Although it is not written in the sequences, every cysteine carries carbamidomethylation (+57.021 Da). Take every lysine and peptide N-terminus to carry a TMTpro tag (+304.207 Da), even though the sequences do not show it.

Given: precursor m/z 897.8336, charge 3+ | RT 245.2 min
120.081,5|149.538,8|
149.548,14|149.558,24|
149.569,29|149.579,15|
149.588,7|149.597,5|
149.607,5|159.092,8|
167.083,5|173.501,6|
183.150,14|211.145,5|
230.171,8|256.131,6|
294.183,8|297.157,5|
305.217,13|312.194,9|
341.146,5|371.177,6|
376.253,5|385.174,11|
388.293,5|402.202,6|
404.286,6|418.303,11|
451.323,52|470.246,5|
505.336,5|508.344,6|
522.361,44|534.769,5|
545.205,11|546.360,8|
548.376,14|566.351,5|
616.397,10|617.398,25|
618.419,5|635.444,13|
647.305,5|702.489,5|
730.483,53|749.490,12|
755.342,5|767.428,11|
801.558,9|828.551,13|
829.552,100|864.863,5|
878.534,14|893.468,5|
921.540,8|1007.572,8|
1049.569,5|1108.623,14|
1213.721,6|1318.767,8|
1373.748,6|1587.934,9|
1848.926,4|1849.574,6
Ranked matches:
1) LQALVPSAECPITEENLAK - almost certain, 99%
Modified residues: only the fixed ones
Molecular formula: C106[13C]14H201N25[15N]4O37S
Cleavages seen: 14 of 18
Protein: Germinal-center associated nuclear protein (Mcm3ap, Q9WUU9)
Location: 1268-1286
Organism: Mus musculus
Measured neutral mass: 2690.479 Da
Order taken from the database: P6-E9, P11-I12
What each peak is:
183.150,internal PI-CO
211.145,internal PI
256.131,internal PSA
294.183,internal PIT-H2O
305.217,intact tag
312.194,internal PIT
371.177,internal CPI
385.174,internal PSAE
418.303,b1
451.323,y1
505.336,y2-NH3
522.361,y2
545.205,internal PSAEC
546.360,b2
617.398,b3
618.419,y3-NH3
635.444,y3
702.489,a4
730.483,b4
749.490,y4
801.558,a5
829.552,b5
878.534,y5
1007.572,y6
1108.623,y7
1213.721,b9
1318.767,y9
1373.748,b10

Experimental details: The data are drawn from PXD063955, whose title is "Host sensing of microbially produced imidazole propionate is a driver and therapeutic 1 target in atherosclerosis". The sample under study is from Mus musculus. Protease used: trypsin. The fragmentation method was HCD, and the measurements were made on Orbitrap Fusion.